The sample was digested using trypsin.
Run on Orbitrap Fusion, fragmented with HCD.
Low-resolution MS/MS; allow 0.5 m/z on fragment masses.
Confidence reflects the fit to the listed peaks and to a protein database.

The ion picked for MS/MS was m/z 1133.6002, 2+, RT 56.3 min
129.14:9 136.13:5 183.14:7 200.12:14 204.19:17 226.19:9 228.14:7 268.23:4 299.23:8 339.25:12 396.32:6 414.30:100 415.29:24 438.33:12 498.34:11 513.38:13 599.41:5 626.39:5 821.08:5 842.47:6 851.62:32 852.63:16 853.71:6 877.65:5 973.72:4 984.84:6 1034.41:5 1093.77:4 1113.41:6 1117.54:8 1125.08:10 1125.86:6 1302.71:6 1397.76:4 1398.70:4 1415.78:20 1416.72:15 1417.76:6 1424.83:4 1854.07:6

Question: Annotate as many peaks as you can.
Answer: 204.19 y2 +GK, 414.30 y4 +PI, 513.38 y5 +V, 626.39 y6 +L, 851.62 y8 +PQ, 1093.77 y10 +EI, 1424.83 y13 +SED, 984.84 y18 2+, 1034.41 y19 2+ +V, 200.12 b2 +AQ, 299.23 b3 +V, 498.34 b5 +KA, 599.41 b6 +T, 842.47 b8 +NE, 1302.71 b12, 1415.78 b13 +I, 821.08 b15 2+ +PQ, 877.65 b16 2+ +L, 129.14 y1-H2O, 396.32 y4-H2O, 183.14 b2-NH3, 1397.76 b13-H2O, 1398.70 b13-NH3, 415.29 y4 iso1, 852.63 y8 iso1, 1416.72 b13 iso1

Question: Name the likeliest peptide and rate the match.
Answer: AQVKATNESEDEIPQLVPIGK
Confidence: confident

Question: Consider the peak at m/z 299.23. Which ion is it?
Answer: The m/z 299.23 peak is b3, meaning the first 3 residues (AQV), charge 1+.